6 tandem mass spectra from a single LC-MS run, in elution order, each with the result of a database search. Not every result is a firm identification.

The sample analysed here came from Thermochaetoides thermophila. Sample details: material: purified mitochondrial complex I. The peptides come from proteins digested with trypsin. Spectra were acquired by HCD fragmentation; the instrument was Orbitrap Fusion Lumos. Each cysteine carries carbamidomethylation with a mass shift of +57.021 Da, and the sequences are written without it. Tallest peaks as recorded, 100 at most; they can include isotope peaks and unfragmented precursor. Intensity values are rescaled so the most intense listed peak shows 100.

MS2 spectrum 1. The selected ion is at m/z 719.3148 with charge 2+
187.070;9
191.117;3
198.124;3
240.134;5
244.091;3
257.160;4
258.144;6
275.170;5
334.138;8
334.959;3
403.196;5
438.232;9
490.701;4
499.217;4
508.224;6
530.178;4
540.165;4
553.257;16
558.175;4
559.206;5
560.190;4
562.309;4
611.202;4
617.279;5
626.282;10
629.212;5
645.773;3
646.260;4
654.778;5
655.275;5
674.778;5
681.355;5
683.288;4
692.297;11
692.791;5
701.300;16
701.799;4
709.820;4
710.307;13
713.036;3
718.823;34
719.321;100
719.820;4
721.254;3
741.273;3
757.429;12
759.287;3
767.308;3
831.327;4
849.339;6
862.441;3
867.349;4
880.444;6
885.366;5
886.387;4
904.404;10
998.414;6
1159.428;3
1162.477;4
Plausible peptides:
* GEFAEAQKDYQK + an aluminium ion in place of three protons (+23.958 Da) (site open) [90%]
Source protein: Mitochondrial import receptor subunit-like protein (CTHT_0062880, G0SE88)
Measured neutral mass: 1436.615 Da
Peak labels: 275.170 y2, 438.232 y3, 553.257 y4, 681.355 y5, 880.444 y7, 626.282 y10^2, 187.070 b2, 334.138 b3, 558.175 b5, 629.212 b6, 885.366 b8, 646.260 b11^2, 257.160 y2-H2O, 258.144 y2-NH3, 862.441 y7-H2O, 508.224 y8-H2O^2, 617.279 y10-H2O^2, 540.165 b5-H2O, 611.202 b6-H2O, 867.349 b8-H2O, 530.178 a5, 710.307 parent-H2O^2

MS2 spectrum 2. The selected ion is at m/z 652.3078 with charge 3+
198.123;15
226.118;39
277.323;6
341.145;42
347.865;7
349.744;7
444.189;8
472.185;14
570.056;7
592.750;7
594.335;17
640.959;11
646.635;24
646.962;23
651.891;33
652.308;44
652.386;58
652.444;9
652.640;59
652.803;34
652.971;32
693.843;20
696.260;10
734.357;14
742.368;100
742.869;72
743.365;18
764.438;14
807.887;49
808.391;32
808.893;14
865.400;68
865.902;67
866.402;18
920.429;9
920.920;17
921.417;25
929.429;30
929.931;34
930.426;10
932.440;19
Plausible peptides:
* PQDMPPPGGYEAVQYKR with a sodium ion in place of a proton (+21.982 Da); the site is not settled [40%]
Measured neutral mass: 1953.902 Da
Peak labels: 594.335 y4, 764.438 y6, 693.843 y12^2, 742.368 y13^2, 807.887 y14^2, 865.400 y15^2, 929.429 y16^2, 226.118 b2, 341.145 b3, 472.185 b4, 920.429 y16-H2O^2, 920.920 y16-NH3^2, 198.123 a2, 444.189 a4, 646.635 parent-NH3^3, 652.308 parent^3, 652.640 parent^3 M+1, 652.971 parent^3 M+2, 742.869 y13^2 M+1, 743.365 y13^2 M+2, 808.391 y14^2 M+1, 808.893 y14^2 M+2, 865.902 y15^2 M+1, 866.402 y15^2 M+2, 921.417 y16-NH3^2 M+1, 929.931 y16^2 M+1, 930.426 y16^2 M+2

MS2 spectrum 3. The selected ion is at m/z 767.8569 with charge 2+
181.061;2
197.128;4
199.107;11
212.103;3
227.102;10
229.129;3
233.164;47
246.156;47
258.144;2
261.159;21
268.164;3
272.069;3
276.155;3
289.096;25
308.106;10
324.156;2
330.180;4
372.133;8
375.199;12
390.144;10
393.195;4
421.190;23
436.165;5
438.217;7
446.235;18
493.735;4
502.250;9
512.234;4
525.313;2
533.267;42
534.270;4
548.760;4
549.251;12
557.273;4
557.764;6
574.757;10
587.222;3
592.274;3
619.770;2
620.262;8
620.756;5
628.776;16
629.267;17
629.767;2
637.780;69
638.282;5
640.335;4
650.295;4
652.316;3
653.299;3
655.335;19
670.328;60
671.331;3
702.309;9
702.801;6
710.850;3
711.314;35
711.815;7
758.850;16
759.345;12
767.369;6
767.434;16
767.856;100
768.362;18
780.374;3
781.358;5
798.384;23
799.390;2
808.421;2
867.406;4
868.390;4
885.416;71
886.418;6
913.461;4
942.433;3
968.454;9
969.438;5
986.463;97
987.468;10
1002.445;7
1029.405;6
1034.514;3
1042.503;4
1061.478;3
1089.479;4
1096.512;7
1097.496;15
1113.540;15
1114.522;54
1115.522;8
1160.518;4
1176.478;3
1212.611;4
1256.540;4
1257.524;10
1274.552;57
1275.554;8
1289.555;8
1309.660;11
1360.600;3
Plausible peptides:
* LFCQTSQHSAEAR [99%]
Bond coverage: 12 of 12
Source protein: NADH dehydrogenase-like protein (CTHT_0014320, G0S1P3)
Measured neutral mass: 1533.699 Da
Peak labels: 246.156 y2, 375.199 y3, 446.235 y4, 533.267 y5, 670.328 y6, 798.384 y7, 885.416 y8, 986.463 y9, 493.735 y9^2, 1114.522 y10, 557.764 y10^2, 1274.552 y11, 637.780 y11^2, 711.314 y12^2, 261.159 b2, 421.190 b3, 549.251 b4, 650.295 b5, 1002.445 b8, 1089.479 b9, 1160.518 b10, 1289.555 b11, 1360.600 b12, 229.129 y2-NH3, 652.316 y6-H2O, 653.299 y6-NH3, 780.374 y7-H2O, 781.358 y7-NH3, 867.406 y8-H2O, 868.390 y8-NH3, 968.454 y9-H2O, 969.438 y9-NH3, 1096.512 y10-H2O, 1097.496 y10-NH3, 548.760 y10-H2O^2, 1256.540 y11-H2O, 1257.524 y11-NH3, 628.776 y11-H2O^2, 629.267 y11-NH3^2, 702.309 y12-H2O^2, 702.801 y12-NH3^2, 233.164 a2, 393.195 a3, 1061.478 a9, 758.850 parent-H2O^2, 767.856 parent^2, 289.096 internal-CQ, 308.106 internal-FC, 372.133 internal-CQT-H2O, 390.144 internal-CQT, 436.165 internal-FCQ, 534.270 y5 M+1, 629.767 y11-NH3^2 M+1, 638.282 y11^2 M+1, 671.331 y6 M+1, 711.815 y12^2 M+1, 759.345 parent-H2O^2 M+1, 768.362 parent^2 M+1, 799.390 y7 M+1, 886.418 y8 M+1, 987.468 y9 M+1, 1115.522 y10 M+1, 1275.554 y11 M+1

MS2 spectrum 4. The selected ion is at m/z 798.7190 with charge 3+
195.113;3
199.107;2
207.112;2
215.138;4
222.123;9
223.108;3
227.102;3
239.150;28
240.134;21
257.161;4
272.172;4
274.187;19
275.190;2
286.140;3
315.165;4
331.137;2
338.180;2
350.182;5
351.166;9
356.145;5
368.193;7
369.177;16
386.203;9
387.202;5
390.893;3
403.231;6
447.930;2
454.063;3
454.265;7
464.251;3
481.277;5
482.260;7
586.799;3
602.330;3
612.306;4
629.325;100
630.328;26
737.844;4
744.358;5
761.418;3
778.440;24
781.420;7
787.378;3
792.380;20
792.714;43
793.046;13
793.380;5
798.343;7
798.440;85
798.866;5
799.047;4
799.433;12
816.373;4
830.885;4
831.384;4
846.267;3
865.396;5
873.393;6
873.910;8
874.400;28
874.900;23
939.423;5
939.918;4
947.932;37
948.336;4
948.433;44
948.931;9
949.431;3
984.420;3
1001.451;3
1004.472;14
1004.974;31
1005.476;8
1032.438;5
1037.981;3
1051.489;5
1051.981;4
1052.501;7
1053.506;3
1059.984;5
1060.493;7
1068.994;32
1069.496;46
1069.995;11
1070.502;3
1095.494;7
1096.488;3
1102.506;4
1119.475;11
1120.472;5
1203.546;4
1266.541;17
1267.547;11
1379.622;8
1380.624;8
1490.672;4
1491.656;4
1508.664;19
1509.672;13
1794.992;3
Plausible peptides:
* QKEIFSWRDTTQEDPEEVR at M+1 [99%]
Bond coverage: 14 of 18
Source protein: Succinate--CoA ligase [ADP-forming] subunit beta, mitochondrial (CTHT_0005390, G0RY46)
Measured neutral mass: 2393.135 Da (M+1 peak)
Peak labels: 274.187 y2, 403.231 y3, 629.325 y5, 315.165 y5^2, 744.358 y6, 873.393 y7, 1001.451 y8, 1102.506 y9, 1203.546 y10, 737.844 y12^2, 830.885 y13^2, 874.400 y14^2, 947.932 y15^2, 1004.472 y16^2, 1068.994 y17^2, 257.161 b2, 386.203 b3, 984.420 y8-NH3, 865.396 y14-H2O^2, 939.423 y15-NH3^2, 1059.984 y17-H2O^2, 239.150 b2-H2O, 240.134 b2-NH3, 368.193 b3-H2O, 369.177 b3-NH3, 481.277 b4-H2O, 482.260 b4-NH3, 586.799 b9-H2O^2, 873.910 b14-H2O^2, 792.380 parent-H2O^3, 792.714 parent-NH3^3, 199.107 internal-PE-CO, 227.102 internal-PE, 356.145 internal-PEE, 275.190 y2 M+1, 630.328 y5 M+1, 793.046 parent-NH3^3 M+1, 793.380 parent-NH3^3 M+2, 831.384 y13^2 M+1, 874.900 y14^2 M+1, 939.918 y15-NH3^2 M+1, 948.433 y15^2 M+1, 948.931 y15^2 M+2, 949.431 y15^2 M+3, 1004.974 y16^2 M+1, 1005.476 y16^2 M+2, 1060.493 y17-H2O^2 M+1, 1069.496 y17^2 M+1, 1069.995 y17^2 M+2, 1070.502 y17^2 M+3

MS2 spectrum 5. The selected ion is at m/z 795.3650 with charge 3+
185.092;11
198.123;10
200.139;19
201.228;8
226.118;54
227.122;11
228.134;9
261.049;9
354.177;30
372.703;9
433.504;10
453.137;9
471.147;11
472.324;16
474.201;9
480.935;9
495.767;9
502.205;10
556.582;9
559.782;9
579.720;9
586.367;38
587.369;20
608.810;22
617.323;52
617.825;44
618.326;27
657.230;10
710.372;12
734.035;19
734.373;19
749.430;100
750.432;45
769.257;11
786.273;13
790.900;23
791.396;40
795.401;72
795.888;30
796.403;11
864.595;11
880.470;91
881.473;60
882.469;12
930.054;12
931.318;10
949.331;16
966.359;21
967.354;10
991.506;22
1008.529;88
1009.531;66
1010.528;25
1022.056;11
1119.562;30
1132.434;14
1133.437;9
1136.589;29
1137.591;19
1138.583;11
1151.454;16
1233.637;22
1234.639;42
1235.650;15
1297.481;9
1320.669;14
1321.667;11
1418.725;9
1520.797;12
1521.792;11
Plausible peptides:
* GDGSGNWEYPSPQQMYNALLR at M+1 [99%]
Bond coverage: 10 of 20
Source protein: Holocytochrome c-type synthase (CTHT_0046440, G0S9M6)
Measured neutral mass: 2383.073 Da (M+1 peak)
Peak labels: 472.324 y4, 586.367 y5, 749.430 y6, 880.470 y7, 1008.529 y8, 1136.589 y9, 1233.637 y10, 617.323 y10^2, 1320.669 y11, 790.900 y13^2, 966.359 b9, 991.506 y8-NH3, 1119.562 y9-NH3, 608.810 y10-NH3^2, 471.147 b6-NH3, 657.230 b7-NH3, 786.273 b8-NH3, 949.331 b9-NH3, 1132.434 b11-H2O, 185.092 internal-PS, 198.123 internal-PQ-CO, 226.118 internal-PQ, 354.177 internal-PQQ, 227.122 internal-PQ M+1, 587.369 y5 M+1, 617.825 y10^2 M+1, 618.326 y10^2 M+2, 750.432 y6 M+1, 791.396 y13^2 M+1, 881.473 y7 M+1, 882.469 y7 M+2, 967.354 b9 M+1, 1009.531 y8 M+1, 1010.528 y8 M+2, 1133.437 b11-H2O M+1, 1137.591 y9 M+1, 1234.639 y10 M+1, 1235.650 y10 M+2, 1321.667 y11 M+1

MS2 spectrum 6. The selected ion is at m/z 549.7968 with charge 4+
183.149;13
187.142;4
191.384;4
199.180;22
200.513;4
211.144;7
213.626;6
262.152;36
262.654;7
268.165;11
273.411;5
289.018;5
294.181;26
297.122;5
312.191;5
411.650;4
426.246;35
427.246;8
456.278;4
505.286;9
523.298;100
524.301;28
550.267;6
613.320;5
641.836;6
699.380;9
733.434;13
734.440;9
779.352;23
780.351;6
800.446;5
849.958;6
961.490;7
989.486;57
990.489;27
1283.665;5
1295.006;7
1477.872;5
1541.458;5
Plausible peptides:
* LIGDVDAAPIPLTYPIPPGPR with an aluminium ion in place of three protons (+23.958 Da); the site is not settled [40%]
Measured neutral mass: 2195.158 Da
Peak labels: 426.246 y4, 213.626 y4^2, 523.298 y5, 262.152 y5^2, 733.434 y7, 779.352 b8, 989.486 b10, 199.180 a2, 961.490 a10, 183.149 internal-PI-CO, 211.144 internal-PI, 294.181 internal-PLT-H2O, 312.191 internal-PLT, 262.654 y5^2 M+1, 427.246 y4 M+1, 524.301 y5 M+1, 734.440 y7 M+1, 780.351 b8 M+1, 990.489 b10 M+1